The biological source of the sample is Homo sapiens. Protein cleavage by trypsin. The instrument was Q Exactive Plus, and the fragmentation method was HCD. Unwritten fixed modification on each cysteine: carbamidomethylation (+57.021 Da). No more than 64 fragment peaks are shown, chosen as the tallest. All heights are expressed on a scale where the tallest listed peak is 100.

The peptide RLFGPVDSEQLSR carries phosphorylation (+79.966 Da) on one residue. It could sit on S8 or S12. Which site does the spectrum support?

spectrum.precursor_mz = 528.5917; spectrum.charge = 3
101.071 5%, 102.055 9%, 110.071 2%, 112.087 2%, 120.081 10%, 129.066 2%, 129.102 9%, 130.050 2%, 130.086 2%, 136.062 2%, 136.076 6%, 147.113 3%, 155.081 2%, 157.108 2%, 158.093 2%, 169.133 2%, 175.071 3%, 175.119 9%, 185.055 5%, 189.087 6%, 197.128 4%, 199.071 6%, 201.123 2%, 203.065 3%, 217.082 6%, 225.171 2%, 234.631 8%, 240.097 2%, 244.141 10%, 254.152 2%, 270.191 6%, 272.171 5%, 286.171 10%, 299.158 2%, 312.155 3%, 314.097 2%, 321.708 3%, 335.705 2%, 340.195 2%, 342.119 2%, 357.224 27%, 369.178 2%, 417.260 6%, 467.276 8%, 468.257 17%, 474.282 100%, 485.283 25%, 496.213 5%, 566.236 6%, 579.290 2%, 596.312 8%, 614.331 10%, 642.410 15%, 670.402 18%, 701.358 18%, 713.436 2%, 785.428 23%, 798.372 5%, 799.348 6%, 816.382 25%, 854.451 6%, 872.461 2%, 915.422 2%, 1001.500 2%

The site is S12, and the peptide is written RLFGPVDSEQLS[+79.9663]R. y(2) at 342.119, b(8) at 872.461 and b(9) at 1001.500 can be matched with the modification on S12, but not with it on S8.

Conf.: firm
What each peak is: 101.071: immonium Q, 102.055: immonium E, 112.087: immonium R-NH3, 120.081: immonium F, 155.081: GP internal, 157.108: y(1)-H2O, 158.093: y(1)-NH3, 169.133: PV-CO internal, 175.071: DS-CO internal, 175.119: y(1), 185.055: DS-H2O internal, 189.087: SE-CO internal, 197.128: PV internal, 199.071: SE-H2O internal, 203.065: DS internal, 217.082: SE internal, 244.141: y(2)-H3PO4, 254.152: GPV internal, 270.191: b(2), 286.171: b(5)^2+, 312.155: PVD internal, 335.705: b(6)^2+, 342.119: y(2), 357.224: y(3)-H3PO4, 369.178: GPVD internal, 417.260: b(3), 474.282: b(4), 485.283: y(4)-H3PO4, 566.236: y(4)-NH3, 614.331: y(5)-H3PO4, 642.410: a(6), 670.402: b(6), 701.358: y(6)-H3PO4, 785.428: b(7), 816.382: y(7)-H3PO4, 854.451: b(8)-H2O, 872.461: b(8), 1001.500: b(9)